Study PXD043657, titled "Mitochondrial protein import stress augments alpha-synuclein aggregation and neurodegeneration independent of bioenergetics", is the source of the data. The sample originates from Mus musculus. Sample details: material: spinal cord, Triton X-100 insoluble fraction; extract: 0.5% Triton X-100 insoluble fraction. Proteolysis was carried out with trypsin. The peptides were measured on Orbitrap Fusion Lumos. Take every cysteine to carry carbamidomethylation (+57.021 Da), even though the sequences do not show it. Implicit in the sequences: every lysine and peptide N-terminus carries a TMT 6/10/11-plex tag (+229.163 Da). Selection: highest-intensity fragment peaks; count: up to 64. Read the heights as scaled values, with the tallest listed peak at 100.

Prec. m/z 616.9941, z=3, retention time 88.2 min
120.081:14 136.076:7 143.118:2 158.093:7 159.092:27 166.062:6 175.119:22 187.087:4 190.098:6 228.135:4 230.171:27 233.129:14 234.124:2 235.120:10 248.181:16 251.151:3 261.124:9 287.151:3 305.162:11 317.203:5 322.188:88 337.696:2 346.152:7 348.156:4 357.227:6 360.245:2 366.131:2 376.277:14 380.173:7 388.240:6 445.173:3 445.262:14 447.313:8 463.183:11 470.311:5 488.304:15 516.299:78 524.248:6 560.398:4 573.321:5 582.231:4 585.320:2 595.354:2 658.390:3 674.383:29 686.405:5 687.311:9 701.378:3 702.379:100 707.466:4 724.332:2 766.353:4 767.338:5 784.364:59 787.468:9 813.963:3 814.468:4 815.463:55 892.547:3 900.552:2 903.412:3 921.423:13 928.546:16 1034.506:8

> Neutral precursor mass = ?
With 1.00728 as the proton mass, (m/z − 1.00728) × 3 = 1847.960 Da.

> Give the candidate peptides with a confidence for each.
{"SAGAWIIHPYSDFR": "99%"}

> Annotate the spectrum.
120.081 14 F immonium
136.076 7 Y immonium
143.118 2 unknown
158.093 7 y1-NH3
159.092 27 W immonium
166.062 6 unknown
175.119 22 y1
187.087 4 unknown
190.098 6 unknown
228.135 4 unknown
230.171 27 cleaved tag
233.129 14 PY-CO internal
234.124 2 unknown
235.120 10 HP internal
248.181 16 unknown
251.151 3 IH internal
261.124 9 PY internal
287.151 3 unknown
305.162 11 y2-NH3
317.203 5 b1
322.188 88 y2
337.696 2 unknown
346.152 7 unknown
348.156 4 PYS internal
357.227 6 unknown
360.245 2 a2
366.131 2 YSD internal
376.277 14 unknown
380.173 7 unknown
388.240 6 b2
445.173 3 unknown
445.262 14 b3
447.313 8 unknown
463.183 11 PYSD internal
470.311 5 unknown
488.304 15 a4
516.299 78 b4
524.248 6 y4
560.398 4 unknown
573.321 5 unknown
582.231 4 unknown
585.320 2 unknown
595.354 2 unknown
658.390 3 unknown
674.383 29 a5
686.405 5 unknown
687.311 9 y5
701.378 3 unknown
702.379 100 b5
707.466 4 unknown
724.332 2 unknown
766.353 4 y6-H2O
767.338 5 y6-NH3
784.364 59 y6
787.468 9 a6
813.963 3 unknown
814.468 4 unknown
815.463 55 b6
892.547 3 unknown
900.552 2 a7
903.412 3 y7-H2O
921.423 13 y7
928.546 16 b7
1034.506 8 y8

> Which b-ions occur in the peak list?
b1, b2, b3, b4, b5, b6 and b7.

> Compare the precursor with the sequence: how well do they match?
m/z (calc) = 616.9913; error = +4.5 ppm.

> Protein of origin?
Potassium/sodium hyperpolarization-activated cyclic nucleotide-gated channel 2 (Hcn2, O88703), residues 171 to 184 (other genes whose proteins hold it: 1).

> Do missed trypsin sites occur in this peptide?
No missed cleavages.